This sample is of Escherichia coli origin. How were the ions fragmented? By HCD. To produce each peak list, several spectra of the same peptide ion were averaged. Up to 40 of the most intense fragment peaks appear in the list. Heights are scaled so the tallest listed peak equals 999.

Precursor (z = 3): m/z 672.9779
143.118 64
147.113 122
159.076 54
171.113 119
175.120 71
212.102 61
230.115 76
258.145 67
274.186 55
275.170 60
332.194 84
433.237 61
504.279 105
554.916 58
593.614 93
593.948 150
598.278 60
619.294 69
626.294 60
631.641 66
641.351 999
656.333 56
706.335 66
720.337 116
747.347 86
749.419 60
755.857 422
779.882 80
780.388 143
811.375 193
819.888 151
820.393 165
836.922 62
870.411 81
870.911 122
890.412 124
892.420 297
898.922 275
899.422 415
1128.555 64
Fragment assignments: 147.113 is y1, 275.170 is y2, 332.194 is y3, 433.237 is y4, 504.279 is y5, 619.294 is y6, 706.335 is y7, 892.420 is y8, 1128.555 is y10, 171.113 is b2, 258.145 is y2-NH3, 143.118 is a2, 212.102 is internal ATG-H2O, 230.115 is internal ATG
Possible sequences:
* LGT[+43.0058]QANNM[+15.9949]HVWSDATGQK: 0.98
Theoretical neutral mass: 2015.9119 Da | Share of listed intensity explained: 24% | Cleavages seen: 10 of 17 | Protein match: Inner membrane lipoprotein DcrB (dcrB, P0AEE1) | Location: 65-82 | Order not fixed by the main ion series: L1-G2, T3-M8, H9-V10